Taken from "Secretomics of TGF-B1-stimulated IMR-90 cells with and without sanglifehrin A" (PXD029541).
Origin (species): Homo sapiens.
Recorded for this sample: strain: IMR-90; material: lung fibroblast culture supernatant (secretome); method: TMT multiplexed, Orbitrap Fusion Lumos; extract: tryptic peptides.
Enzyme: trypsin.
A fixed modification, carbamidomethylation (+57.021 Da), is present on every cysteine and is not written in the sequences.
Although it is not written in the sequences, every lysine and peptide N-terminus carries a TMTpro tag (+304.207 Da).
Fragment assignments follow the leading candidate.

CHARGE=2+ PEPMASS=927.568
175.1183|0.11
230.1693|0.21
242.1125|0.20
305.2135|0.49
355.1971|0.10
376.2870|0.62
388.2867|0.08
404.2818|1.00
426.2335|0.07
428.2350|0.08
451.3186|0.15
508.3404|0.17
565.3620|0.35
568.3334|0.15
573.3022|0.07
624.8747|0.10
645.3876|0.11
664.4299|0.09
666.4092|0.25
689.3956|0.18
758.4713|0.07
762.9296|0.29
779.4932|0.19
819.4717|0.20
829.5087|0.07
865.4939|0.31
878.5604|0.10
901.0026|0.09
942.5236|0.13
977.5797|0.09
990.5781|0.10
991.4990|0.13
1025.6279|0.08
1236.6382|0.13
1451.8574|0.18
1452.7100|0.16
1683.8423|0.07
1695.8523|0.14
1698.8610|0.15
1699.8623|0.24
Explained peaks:
* 242.1125 = int(P[Oxidation]Q)
* 305.2135 = tag ion
* 355.1971 = int(P[Oxidation]QI)
* 376.2870 = a1+
* 404.2818 = b1+
* 426.2335 = int(P[Oxidation]QIA)
* 451.3186 = y1+
* 508.3404 = y2+
* 565.3620 = y3+
* 573.3022 = int(P[Oxidation]QIAF)
* 645.3876 = b3+
* 666.4092 = y4+
* 758.4713 = b4+
* 779.4932 = y5+
* 829.5087 = b5+
* 878.5604 = y6+
* 1025.6279 = y7+
Match: VP[Oxidation]QIAFVITGGK
Posterior probability: 75%